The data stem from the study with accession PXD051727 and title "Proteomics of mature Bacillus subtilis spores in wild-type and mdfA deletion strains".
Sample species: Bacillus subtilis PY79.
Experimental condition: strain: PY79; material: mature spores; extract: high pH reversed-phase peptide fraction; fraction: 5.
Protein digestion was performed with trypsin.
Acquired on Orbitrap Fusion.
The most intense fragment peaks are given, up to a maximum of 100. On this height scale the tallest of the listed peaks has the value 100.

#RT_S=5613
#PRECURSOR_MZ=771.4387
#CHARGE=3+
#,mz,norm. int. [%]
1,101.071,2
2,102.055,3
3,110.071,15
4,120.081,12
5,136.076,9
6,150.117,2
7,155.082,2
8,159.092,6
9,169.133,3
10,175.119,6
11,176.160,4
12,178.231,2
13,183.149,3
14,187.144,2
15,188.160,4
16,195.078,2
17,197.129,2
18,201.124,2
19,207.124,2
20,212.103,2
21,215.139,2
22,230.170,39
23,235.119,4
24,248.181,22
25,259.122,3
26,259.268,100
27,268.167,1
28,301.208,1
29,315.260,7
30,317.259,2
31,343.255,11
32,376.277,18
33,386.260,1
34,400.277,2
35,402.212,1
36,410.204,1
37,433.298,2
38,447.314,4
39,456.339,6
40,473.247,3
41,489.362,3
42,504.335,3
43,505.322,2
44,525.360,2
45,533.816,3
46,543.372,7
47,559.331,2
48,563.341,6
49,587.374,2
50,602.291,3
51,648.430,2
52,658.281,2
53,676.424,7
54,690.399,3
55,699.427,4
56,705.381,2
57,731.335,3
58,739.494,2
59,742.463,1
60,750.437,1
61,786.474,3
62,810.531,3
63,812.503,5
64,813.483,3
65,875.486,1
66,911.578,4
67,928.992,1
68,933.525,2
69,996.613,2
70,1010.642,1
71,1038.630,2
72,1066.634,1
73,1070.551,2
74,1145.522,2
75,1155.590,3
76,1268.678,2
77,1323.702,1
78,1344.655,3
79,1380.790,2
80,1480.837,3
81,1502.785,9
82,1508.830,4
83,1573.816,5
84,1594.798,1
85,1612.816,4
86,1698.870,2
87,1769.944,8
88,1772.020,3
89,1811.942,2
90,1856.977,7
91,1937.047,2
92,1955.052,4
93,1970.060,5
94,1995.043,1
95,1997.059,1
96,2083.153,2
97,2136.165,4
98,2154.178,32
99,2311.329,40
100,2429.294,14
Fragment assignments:
ion	m/z
immonium E	102.055
immonium H	110.071
immonium W	159.092
intact tag	230.170
internal PVA	268.167
a1	315.260
b1	343.255
y1	376.277
b2	456.339
y2	505.322
b3-H2O	525.360
b3	543.372
b11++	690.399
b5	739.494
y4-H2O	786.474
b6	810.531
y14++	928.992
y5	933.525
y7	1155.590
y8	1268.678
a12	1480.837
y10	1502.785
b12	1508.830
y11	1573.816
y13	1769.944
y14	1856.977
b15	1937.047
y15	1970.060
Putative IDs:
- (tmt)-LLSPVAPHLAEELWEK(tmt) + a sodium ion in place of a proton (+21.982 Da) (site open) [90%]
Protein: Leucine--tRNA ligase (leuS, P36430); Species: Bacillus subtilis; Neutral mass: 2311.294 Da